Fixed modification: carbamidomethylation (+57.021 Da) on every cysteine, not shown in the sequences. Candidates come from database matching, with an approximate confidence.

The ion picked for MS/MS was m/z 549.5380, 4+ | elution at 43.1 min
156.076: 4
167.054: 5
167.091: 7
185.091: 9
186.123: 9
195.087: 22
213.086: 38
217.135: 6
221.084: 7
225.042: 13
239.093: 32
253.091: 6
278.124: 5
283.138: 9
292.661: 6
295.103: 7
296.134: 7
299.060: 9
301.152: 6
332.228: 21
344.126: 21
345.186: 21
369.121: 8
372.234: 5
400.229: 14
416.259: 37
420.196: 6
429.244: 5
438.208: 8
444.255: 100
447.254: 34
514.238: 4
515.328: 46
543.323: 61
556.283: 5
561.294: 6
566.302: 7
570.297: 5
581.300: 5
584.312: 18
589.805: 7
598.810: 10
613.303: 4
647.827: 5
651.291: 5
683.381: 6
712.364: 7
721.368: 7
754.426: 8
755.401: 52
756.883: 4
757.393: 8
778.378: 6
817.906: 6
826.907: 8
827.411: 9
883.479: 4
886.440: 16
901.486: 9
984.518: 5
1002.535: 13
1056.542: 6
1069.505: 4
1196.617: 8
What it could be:
* RSTVVPDMIGHTFAVHN[+0.9840]GKK: high
Modifications: deamidation on N17; Error: -4.0 ppm; Cleavages seen: 15 of 19; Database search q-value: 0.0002; Organism: Nitrospira moscoviensis; Measured neutral mass: 2194.123 Da; Order not shown by the fragments: R1-T3, G18-K20
Ions assigned:
156.076: 4 ?
167.054: 5 ?
167.091: 7 int. GH-CO
185.091: 9 int. PD-CO
186.123: 9 int. GK
195.087: 22 int. GH
213.086: 38 int. PD
217.135: 6 ?
221.084: 7 ?
225.042: 13 ?
239.093: 32 ?
253.091: 6 int. HN[+0.9840]
278.124: 5 int. GHT-H2O
283.138: 9 ?
292.661: 6 y5 2+
295.103: 7 ?
296.134: 7 int. GHT
299.060: 9 ?
301.152: 6 int. N[+0.9840]GK
332.228: 21 y3
344.126: 21 int. PDM
345.186: 21 b3
369.121: 8 ?
372.234: 5 ?
400.229: 14 ?
416.259: 37 a4
420.196: 6 ?
429.244: 5 y4-H2O
438.208: 8 int. HN[+0.9840]GK
444.255: 100 b4
447.254: 34 y4
514.238: 4 ?
515.328: 46 a5
543.323: 61 b5
556.283: 5 ?
561.294: 6 y10-H2O 2+
566.302: 7 ?
570.297: 5 y10 2+
581.300: 5 ?
584.312: 18 y5
589.805: 7 y11-H2O 2+
598.810: 10 y11 2+
613.303: 4 ?
647.827: 5 b12 2+
651.291: 5 int. PDMIGH
683.381: 6 y6
712.364: 7 b13-H2O 2+
721.368: 7 b13 2+
754.426: 8 y7
755.401: 52 b7
756.883: 4 b14 2+
757.393: 8 ?
778.378: 6 y14 2+
817.906: 6 y15-H2O 2+
826.907: 8 y15 2+
827.411: 9 y15 2+ 13C
883.479: 4 ?
886.440: 16 b8
901.486: 9 y8
984.518: 5 y9-H2O
1002.535: 13 y9
1056.542: 6 b10
1069.505: 4 ?
1196.617: 8 y11

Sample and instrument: The sample under study is from Nitrospira moscoviensis. The sample: run type: fraction series; strain: M-1; genome: NZ_CP011801.1; material: cells; medium: NOB mineral salts medium with nitrite; setting: membrane bioreactor, steady state; extract: soluble protein fraction, high pH reversed-phase fractionated; fraction: high pH fraction 6. The proteins were cleaved with trypsin. MS/MS acquired on Q Exactive.